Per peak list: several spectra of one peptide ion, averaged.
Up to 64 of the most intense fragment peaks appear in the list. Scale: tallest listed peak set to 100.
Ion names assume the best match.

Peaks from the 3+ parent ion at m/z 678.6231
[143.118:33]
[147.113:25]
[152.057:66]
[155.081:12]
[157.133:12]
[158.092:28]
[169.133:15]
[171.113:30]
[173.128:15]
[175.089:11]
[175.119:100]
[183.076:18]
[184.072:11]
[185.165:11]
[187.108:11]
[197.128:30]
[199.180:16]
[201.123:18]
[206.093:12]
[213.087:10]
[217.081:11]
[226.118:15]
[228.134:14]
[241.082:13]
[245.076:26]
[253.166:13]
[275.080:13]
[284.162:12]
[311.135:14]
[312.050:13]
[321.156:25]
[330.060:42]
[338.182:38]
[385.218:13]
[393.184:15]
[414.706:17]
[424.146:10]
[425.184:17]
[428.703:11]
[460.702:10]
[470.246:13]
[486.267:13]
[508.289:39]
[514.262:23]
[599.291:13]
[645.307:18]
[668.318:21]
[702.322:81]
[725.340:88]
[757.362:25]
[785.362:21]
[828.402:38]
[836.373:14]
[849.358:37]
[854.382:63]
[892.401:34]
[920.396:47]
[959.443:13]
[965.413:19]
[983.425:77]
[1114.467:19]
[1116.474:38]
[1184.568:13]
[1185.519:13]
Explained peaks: y1 at 175.12; y2 at 338.18; y4 at 508.29; y5 at 668.32; y6 at 725.34; y7 at 854.38; y8 at 983.43; y9 at 1114.47; b3 at 385.22; b4 at 514.26; b5 at 645.31; b6 at 702.32; b7 at 849.36; b7++ at 425.18; b8 at 920.40; b8++ at 460.70; y1-NH3 at 158.09; y2-NH3 at 321.16; y7-H2O at 836.37; y8-H2O at 965.41; b2-NH3 at 253.17; b7-CH4SO at 785.36; b10-CH4SO at 1116.47; a4 at 486.27; a8 at 892.40; int(GI-CO) at 143.12; int(GI) at 171.11; int(DE-CO) at 217.08; int(DE) at 245.08; int(GC(cam)G) at 275.08
Top candidate: IRDEMGM(ox)AMEEGC(cam)GIYR - 0.95
Modified residues: oxidation on M7 and carbamidomethylation on C13
Explained intensity: 63%
Cleavages seen: 13 of 16
Residues whose order the peaks leave open: I1-D3, G14-I15

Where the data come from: Organism(s): Escherichia coli. Peptides were fragmented with HCD.